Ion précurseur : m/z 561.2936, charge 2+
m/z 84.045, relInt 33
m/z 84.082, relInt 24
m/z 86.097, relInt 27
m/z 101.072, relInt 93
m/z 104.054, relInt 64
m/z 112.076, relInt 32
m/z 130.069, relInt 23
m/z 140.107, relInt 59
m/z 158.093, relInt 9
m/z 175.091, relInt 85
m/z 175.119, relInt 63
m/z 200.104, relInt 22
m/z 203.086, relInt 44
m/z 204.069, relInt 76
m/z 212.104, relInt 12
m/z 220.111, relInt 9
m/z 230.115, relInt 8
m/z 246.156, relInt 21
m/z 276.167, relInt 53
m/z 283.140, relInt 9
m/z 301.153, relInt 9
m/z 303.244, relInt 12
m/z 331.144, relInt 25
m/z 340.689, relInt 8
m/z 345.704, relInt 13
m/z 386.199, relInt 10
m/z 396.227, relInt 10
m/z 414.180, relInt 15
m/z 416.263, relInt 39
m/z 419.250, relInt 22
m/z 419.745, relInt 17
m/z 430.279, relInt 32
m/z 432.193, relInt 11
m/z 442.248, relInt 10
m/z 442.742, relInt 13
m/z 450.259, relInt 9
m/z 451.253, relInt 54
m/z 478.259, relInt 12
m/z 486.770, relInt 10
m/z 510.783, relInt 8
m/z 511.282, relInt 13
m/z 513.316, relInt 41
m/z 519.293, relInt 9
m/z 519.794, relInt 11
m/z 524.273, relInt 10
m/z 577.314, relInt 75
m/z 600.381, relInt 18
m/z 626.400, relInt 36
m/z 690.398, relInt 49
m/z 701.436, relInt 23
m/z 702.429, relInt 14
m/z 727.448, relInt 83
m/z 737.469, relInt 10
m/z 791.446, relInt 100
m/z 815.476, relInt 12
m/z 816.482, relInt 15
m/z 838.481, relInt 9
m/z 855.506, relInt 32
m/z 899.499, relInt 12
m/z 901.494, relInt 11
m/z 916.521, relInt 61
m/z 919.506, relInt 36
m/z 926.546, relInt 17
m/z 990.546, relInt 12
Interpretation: MAQTIM(+15.99)K(+56.03)AR - 90%
Modified residues: oxidation on M6 and propionylation on K7
Formula: C46H84N14O14S2
Theoretical neutral mass: 1120.5733 Da
Mass error: -0.6 ppm
Intensity explained: 64%
Bonds covered: 8 of 8
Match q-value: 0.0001
From protein: V-type proton ATPase subunit D (ATP6V1D, Q9Y5K8)
Protein's organism: Homo sapiens
Neutral mass: 1120.573 Da
Residues whose order the peaks leave open: none
Labelled peaks: immonium Q-NH3 (84.045) | immonium L/I (86.097) | immonium Q (101.072) | immonium M (104.054) | y1-NH3 (158.093) | a2 (175.091) | y1 (175.119) | int(AQ) (200.104) | b2 (203.086) | int(QT-H2O) (212.104) | int(QT) (230.115) | y2 (246.156) | int(AQT-H2O) (283.140) | int(AQT) (301.153) | b3 (331.144) | y5++ (345.704) | y6++ (396.227) | b4-H2O (414.180) | y3 (430.279) | b4 (432.193) | y7-H2O++ (451.253) | y8-H2O++ (486.770) | y4-CH4SO (513.316) | y4 (577.314) | y5-CH4SO (626.400) | y5 (690.398) | y6-CH4SO (727.448) | y6 (791.446) | y7-CH4SO (855.506) | y7-H2O (901.494) | y7 (919.506) | y8-CH4SO (926.546) | y8 (990.546)

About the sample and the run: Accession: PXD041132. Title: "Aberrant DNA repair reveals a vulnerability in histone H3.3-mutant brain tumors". Origin (species): Homo sapiens. The sample: strain: U2OS; material: cells (histone gel bands from total extract). Enzyme: trypsin. Note that the data were acquired on Q Exactive HF with HCD fragmentation.